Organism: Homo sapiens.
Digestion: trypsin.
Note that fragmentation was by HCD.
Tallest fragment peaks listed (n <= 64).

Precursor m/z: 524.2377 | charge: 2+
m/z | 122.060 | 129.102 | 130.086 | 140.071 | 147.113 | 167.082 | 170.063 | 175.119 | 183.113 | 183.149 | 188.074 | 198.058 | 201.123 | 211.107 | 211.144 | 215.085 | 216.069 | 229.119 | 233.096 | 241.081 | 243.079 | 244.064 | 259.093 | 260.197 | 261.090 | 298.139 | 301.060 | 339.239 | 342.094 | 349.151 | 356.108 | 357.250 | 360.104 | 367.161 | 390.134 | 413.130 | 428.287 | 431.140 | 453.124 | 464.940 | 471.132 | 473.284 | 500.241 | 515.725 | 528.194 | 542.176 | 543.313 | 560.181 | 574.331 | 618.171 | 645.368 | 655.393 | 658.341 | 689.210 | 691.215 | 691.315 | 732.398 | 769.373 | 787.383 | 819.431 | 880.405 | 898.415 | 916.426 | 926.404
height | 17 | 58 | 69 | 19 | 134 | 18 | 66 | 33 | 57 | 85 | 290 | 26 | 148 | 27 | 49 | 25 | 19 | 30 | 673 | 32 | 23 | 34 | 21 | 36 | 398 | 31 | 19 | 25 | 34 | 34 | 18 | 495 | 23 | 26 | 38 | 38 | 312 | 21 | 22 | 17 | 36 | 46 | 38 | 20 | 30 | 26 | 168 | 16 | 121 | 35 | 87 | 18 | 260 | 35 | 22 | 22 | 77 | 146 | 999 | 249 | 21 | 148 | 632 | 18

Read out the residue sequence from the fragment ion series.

At charge 2+, a precursor m/z of 524.2377 gives a neutral mass of 1046.461 Da.

We read the y series from the C-terminus, starting from water plus a proton (19.018):
y1 147.113: +128.095 = K
y2 260.197: +113.084 = L/I
y3 357.250: +97.053 = P
y4 428.287: +71.037 = A
y5 543.313: +115.026 = D
y6 658.341: +115.028 = D
y7 787.383: +129.042 = E
y8 916.426: +129.043 = E
From the last y ion to the whole peptide (MH+): 131.04 = M

b series read N-terminus first; origin at a proton (1.007):
b2 261.090: +260.083 = a gap that fits E + M (order open)
b3 390.134: +129.044 = E

It matches MEEDDAPIK, which is 1046.459 Da by calculation. Note that the steps do not separate L from I.

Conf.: confident
Peak labels:
* 147.11 = y1 +K
* 260.20 = y2 +I
* 357.25 = y3 +P
* 428.29 = y4 +A
* 543.31 = y5 +D
* 658.34 = y6 +D
* 787.38 = y7 +E
* 916.43 = y8 +E
* 261.09 = b2 +ME
* 390.13 = b3 +E
* 129.10 = y1-H2O
* 130.09 = y1-NH3
* 339.24 = y3-H2O
* 769.37 = y7-H2O
* 898.42 = y8-H2O
* 243.08 = b2-H2O
* 233.10 = a2
* 515.73 = prec-NH3++
* 183.15 = int PI-CO
* 211.14 = int PI
* 241.08 = int EE-H2O
* 259.09 = int EE
* 342.09 = int EDD-H2O
* 360.10 = int EDD
* 431.14 = int EDDA